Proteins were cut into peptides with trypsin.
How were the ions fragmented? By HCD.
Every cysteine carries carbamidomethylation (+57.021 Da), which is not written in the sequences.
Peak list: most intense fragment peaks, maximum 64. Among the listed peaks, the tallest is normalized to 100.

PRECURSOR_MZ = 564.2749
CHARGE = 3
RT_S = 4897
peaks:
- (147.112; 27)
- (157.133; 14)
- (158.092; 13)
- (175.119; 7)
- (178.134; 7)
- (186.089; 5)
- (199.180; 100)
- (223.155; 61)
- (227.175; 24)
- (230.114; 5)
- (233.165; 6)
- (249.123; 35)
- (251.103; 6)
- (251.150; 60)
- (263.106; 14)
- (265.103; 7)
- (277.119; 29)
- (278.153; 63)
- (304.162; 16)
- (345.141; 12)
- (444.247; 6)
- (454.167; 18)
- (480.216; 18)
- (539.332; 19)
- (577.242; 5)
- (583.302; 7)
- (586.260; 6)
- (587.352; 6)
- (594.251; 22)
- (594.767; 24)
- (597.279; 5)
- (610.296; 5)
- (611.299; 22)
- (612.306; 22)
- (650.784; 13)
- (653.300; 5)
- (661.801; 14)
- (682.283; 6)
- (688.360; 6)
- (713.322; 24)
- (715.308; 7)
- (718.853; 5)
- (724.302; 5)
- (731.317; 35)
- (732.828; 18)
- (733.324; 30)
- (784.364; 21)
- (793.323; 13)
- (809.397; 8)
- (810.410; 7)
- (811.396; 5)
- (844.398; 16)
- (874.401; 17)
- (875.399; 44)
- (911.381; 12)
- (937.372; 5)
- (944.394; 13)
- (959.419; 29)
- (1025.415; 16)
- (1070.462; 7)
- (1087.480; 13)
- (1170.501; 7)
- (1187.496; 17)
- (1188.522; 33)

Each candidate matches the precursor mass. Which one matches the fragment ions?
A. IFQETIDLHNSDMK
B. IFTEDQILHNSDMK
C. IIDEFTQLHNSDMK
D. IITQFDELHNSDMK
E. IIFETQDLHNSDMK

E

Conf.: confident, 99%
Peak identities:
* 147.11 = y1+
* 199.18 = a2+
* 223.16 = int. LH-CO
* 227.18 = b2+
* 230.11 = int. TQ
* 249.12 = int. FE-CO
* 251.15 = int. LH
* 277.12 = int. FE
* 278.15 = y2+
* 345.14 = int. TQD
* 454.17 = int. HNSD
* 480.22 = y4+
* 586.26 = y10-NH3++
* 594.25 = y5+
* 594.77 = y10++
* 650.78 = y11-NH3++
* 724.30 = y12-NH3++
* 731.32 = y6+
* 732.83 = y12++
* 733.32 = y12++ isotope
* 844.40 = y7+
* 959.42 = y8+
* 1070.46 = y9-NH3+
* 1087.48 = y9+
* 1170.50 = y10-H2O+
* 1188.52 = y10+